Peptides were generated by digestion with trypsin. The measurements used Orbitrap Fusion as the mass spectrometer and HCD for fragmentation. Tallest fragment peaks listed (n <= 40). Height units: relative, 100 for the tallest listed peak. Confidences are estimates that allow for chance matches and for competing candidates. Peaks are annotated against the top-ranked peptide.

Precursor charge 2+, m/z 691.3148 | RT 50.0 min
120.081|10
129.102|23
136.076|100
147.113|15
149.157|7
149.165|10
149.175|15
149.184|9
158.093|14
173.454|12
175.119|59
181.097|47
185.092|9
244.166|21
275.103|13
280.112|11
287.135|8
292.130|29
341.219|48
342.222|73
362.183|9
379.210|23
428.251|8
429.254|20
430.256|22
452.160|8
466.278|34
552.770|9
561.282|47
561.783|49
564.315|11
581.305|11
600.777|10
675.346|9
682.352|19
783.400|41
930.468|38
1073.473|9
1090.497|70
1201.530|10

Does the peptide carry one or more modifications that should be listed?
Modified: yes (carbamidomethylation on C3).

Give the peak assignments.
* 175.119 = y1
* 466.278 = y3
* 581.305 = y4
* 682.352 = y5
* 783.400 = y6
* 930.468 = y7
* 1090.497 = y8
* 292.130 = b2
* 452.160 = b3
* 158.093 = y1-NH3
* 1073.473 = y8-NH3
* 1201.530 = y9-NH3
* 600.777 = y9-H2O 2+
* 275.103 = b2-NH3
* 120.081 = immonium F
* 136.076 = immonium Y

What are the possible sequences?
YQC(+57.02)FTTDYKR (99%)

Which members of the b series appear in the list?
b2 and b3.

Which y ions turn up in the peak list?
y1, y3, y4, y5, y6, y7 and y8.

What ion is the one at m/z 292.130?
m/z 292.130 corresponds to b2, i.e. the first 2 residues (YQ), charge 1+.